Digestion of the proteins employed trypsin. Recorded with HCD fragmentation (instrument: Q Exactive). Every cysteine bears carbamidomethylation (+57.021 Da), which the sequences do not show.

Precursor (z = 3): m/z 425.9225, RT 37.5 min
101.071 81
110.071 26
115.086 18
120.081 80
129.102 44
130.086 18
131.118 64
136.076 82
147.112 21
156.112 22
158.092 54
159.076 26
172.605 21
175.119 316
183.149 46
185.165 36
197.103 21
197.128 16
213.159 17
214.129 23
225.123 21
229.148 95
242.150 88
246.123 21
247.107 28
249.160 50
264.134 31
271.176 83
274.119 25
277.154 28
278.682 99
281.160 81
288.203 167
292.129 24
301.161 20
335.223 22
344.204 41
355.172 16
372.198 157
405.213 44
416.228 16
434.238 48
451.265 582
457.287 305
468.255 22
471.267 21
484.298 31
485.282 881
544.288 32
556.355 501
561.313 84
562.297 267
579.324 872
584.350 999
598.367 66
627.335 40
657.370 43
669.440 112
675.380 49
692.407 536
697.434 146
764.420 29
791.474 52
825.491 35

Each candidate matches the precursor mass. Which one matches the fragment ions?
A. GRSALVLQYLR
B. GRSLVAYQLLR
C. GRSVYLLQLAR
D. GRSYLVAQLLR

Choose A, GRSALVLQYLR. Totals of matched b and y ions: 13 for A, 6 for B, 3 for C and 4 for D.

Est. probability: 0.99
What each peak is: 175.12 (y1), 288.20 (y2), 451.27 (y3), 579.32 (y4), 692.41 (y5), 791.47 (y6), 214.13 (b2), 301.16 (b3), 372.20 (b4), 485.28 (b5), 584.35 (b6), 697.43 (b7), 825.49 (b8), 158.09 (y1-NH3), 271.18 (y2-NH3), 434.24 (y3-NH3), 561.31 (y4-H2O), 562.30 (y4-NH3), 675.38 (y5-NH3), 197.10 (b2-NH3), 355.17 (b4-NH3), 468.26 (b5-NH3), 344.20 (a4), 457.29 (a5), 556.36 (a6), 669.44 (a7), 159.08 (internal SA), 185.17 (internal LV-CO), 213.16 (internal LV), 242.15 (internal LQ), 249.16 (internal YL-CO), 264.13 (internal QY-CO), 277.15 (internal YL), 292.13 (internal QY), 405.21 (internal LQY), 101.07 (imm Q), 136.08 (imm Y)